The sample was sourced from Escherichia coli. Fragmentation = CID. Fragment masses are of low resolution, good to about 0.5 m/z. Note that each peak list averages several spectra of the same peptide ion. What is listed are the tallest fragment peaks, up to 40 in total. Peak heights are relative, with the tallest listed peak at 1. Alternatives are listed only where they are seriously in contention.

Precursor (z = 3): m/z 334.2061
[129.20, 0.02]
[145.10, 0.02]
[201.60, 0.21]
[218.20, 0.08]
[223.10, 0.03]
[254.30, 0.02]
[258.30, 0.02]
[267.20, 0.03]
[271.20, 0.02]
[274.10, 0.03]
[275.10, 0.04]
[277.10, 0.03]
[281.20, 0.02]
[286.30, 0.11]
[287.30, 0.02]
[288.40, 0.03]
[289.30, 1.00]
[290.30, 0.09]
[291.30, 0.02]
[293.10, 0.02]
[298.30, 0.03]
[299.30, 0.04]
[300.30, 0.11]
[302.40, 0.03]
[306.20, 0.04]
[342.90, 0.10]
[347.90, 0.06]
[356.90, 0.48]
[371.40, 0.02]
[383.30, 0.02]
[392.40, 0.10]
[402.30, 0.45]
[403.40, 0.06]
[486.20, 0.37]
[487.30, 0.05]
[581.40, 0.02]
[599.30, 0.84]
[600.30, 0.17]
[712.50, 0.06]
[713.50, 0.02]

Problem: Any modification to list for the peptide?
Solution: No, none to report.

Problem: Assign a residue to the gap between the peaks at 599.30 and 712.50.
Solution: Taking the difference yields 113.20, in agreement with leucine or isoleucine (L/I), residue mass 113.08.

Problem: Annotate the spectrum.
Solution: 218.20: y2, 289.30: y3, 145.10: y3++, 402.30: y4, 201.60: y4++, 258.30: y5++, 486.20: b4, 599.30: b5, 300.30: b5++, 712.50: b6, 356.90: b6++, 392.40: b7++, 129.20: y1-H2O, 581.40: b5-H2O, 403.40: y4 iso1, 487.30: b4 iso1, 600.30: b5 iso1, 713.50: b6 iso1

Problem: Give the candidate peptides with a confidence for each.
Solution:
#1 KLEDLLAAK, secure, 99%